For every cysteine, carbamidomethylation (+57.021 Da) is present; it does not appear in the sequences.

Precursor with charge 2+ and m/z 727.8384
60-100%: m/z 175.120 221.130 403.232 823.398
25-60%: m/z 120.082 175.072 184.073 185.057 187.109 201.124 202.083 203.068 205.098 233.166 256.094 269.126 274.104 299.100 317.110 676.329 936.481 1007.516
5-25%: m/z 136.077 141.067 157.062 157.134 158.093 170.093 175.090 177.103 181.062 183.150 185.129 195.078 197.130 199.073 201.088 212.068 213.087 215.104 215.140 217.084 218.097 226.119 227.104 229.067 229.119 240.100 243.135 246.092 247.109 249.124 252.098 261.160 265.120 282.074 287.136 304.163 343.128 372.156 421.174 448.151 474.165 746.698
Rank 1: DSNMALFGTDVER
Posterior probability: 0.99
Formula: C60H95N17O23S | Calculated mass: 1453.6507 Da | Cleavages seen: 9 of 12 | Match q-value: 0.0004 | From protein: Actin-modulator (MGAL_10B082711, A0A8B6HGI4) | Position in protein: 14-26 | Stretches of unproven order: D1-S2, G8-D10
Matched peaks:
mz,ion
175.120,y1
304.163,y2
403.232,y3
676.329,y6
823.398,y7
936.481,y8
1007.516,y9
203.068,b2
317.110,b3
448.151,b4
158.093,y1-NH3
287.136,y2-NH3
185.057,b2-H2O
299.100,b3-H2O
175.072,a2
157.134,internal-AL-CO
177.103,internal-FG-CO
184.073,internal-SN-H2O
185.129,internal-AL
187.109,internal-DV-CO
199.073,internal-TD-H2O
201.124,internal-VE-CO
202.083,internal-SN
205.098,internal-FG
215.104,internal-DV
217.084,internal-TD
218.097,internal-NM-CO
229.119,internal-VE
233.166,internal-LF-CO
246.092,internal-NM
256.094,internal-GTD-H2O
261.160,internal-LF
274.104,internal-GTD
421.174,internal-FGTD
120.082,imm(F)

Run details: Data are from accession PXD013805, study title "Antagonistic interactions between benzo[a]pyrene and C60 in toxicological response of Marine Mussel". The sample originates from Mytilus galloprovincialis. Conditions of this sample: material: digestive gland. Digestion protease: trypsin. Recorded on LTQ Orbitrap Velos.